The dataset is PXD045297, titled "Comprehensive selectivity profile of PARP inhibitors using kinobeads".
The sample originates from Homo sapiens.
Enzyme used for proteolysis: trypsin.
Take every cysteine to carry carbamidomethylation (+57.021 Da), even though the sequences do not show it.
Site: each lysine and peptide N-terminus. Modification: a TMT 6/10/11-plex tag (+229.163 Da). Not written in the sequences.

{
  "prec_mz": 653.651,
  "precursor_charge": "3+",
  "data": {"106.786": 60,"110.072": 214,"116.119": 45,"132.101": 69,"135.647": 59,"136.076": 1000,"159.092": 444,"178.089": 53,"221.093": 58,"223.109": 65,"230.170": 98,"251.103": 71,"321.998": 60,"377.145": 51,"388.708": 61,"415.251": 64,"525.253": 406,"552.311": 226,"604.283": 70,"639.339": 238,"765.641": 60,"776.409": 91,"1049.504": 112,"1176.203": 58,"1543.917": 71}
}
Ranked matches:
#1 QGHSHSADWWSYGVL - moderate, 75%
What each peak is: H immonium (110.072) | y(1) (132.101) | Y immonium (136.076) | W immonium (159.092) | YG internal (221.093) | SY-CO internal (223.109) | whole tag (230.170) | SY internal (251.103) | b(5)++ (388.708) | b(2) (415.251) | b(8)++ (525.253) | b(3) (552.311) | b(4) (639.339) | b(5) (776.409) | b(8) (1049.504)